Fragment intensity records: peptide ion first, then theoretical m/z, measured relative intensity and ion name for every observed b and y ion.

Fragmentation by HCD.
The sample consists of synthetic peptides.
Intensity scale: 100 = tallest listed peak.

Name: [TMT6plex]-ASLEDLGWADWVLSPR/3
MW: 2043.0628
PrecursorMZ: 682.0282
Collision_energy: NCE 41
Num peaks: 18
175.119 18 y1
272.172 20 y2
301.207 12 b1
359.204 30 y3
388.239 16 b2
472.288 27 y4
501.323 19 b3
571.356 21 y5
630.366 20 b4
745.393 100 b5
757.436 35 y6
858.477 19 b6
872.462 21 y7
915.498 49 b7
943.500 20 y8
1129.579 3 y9
1186.600 5 y10
1287.642 10 b10

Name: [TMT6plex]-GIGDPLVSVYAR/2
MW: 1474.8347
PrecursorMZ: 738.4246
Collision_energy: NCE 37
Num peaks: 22
175.119 23 y1
246.156 3 y2
287.192 17 b1
400.276 9 b2
409.219 4 y3
457.297 6 b3
508.288 3 y4
572.324 94 b4
595.320 6 y5
669.377 7 b5
694.388 3 y6
782.461 17 b6
807.472 1 y7
881.529 6 b7
904.525 100 y8
968.561 6 b8
1019.552 1 y9
1067.630 3 b9
1076.573 5 y10
1189.658 2 y11
1230.693 2 b10
1301.730 2 b11

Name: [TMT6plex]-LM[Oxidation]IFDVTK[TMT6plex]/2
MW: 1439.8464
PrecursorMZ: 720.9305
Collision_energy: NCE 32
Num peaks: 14
343.254 58 b1
376.276 37 y1
477.323 31 y2
490.290 24 b2
576.392 100 y3
603.374 20 b3
691.419 37 y4
750.442 11 b4
838.487 49 y5
865.469 45 b5
951.571 27 y6
964.538 13 b6
1065.585 8 b7
1098.607 19 y7

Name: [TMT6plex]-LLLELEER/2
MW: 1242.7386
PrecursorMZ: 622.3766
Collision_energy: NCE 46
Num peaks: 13
175.119 100 y1
304.162 78 y2
343.254 76 b1
433.204 5 y3
456.338 73 b2
546.288 25 y4
569.422 53 b3
675.331 7 y5
698.465 81 b4
788.415 12 y6
811.549 12 b5
901.499 14 y7
940.592 5 b6

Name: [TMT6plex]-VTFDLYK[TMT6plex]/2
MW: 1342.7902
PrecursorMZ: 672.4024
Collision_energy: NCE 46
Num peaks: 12
329.239 80 b1
376.276 62 y1
430.286 38 b2
539.339 39 y2
577.355 10 b3
652.423 25 y3
692.382 100 b4
767.450 10 y4
805.466 9 b5
914.518 5 y5
968.529 3 b6
1015.566 4 y6

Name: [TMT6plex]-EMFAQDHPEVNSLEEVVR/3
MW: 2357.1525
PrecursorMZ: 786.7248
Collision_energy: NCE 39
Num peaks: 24
175.119 43 y1
274.187 5 y2
359.213 31 b1
373.256 14 y3
490.253 38 b2
502.298 19 y4
544.755 19 b7++
631.341 12 y5
637.322 48 b3
657.803 10 b9++
707.337 5 b10++
708.359 40 b4
744.425 10 y6
764.359 2 b11++
807.875 2 b12++
831.457 14 y7
836.417 21 b5
945.500 31 y8
951.444 100 b6
1044.568 29 y9
1088.503 10 b7
1173.611 14 y10
1270.664 55 y11
1407.723 2 y12

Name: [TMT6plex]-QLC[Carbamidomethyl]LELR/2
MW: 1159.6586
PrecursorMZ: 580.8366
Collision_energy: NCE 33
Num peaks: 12
175.119 42 y1
288.203 100 y2
358.229 21 b1
417.246 1 y3
471.313 12 b2
530.330 3 y4
631.344 20 b3
690.360 5 y5
744.428 15 b4
803.444 11 y6
873.470 58 b5
986.554 9 b6